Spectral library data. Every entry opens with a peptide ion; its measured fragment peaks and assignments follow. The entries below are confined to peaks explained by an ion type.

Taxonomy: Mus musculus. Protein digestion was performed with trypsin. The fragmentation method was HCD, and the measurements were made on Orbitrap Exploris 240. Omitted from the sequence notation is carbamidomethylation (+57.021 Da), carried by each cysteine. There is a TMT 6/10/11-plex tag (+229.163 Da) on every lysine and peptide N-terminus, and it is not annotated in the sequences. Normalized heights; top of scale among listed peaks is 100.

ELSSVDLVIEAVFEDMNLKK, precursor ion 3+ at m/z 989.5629
	120.081 = 87 [immonium F]
	230.170 = 100 [cleaved tag]
	359.212 = 10 [b1+]
	376.275 = 41 [y1+]
	546.352 = 24 [y5++]
	646.360 = 14 [b4+]
	733.536 = 10 [y2+]
	745.429 = 15 [b5+]
	860.454 = 55 [b6+]
	960.660 = 12 [y4+]
	973.539 = 37 [b7+]
	1072.606 = 36 [b8+]
	1335.775 = 9 [y7+]
	1482.838 = 16 [y8+]
Confidence in the match: very strong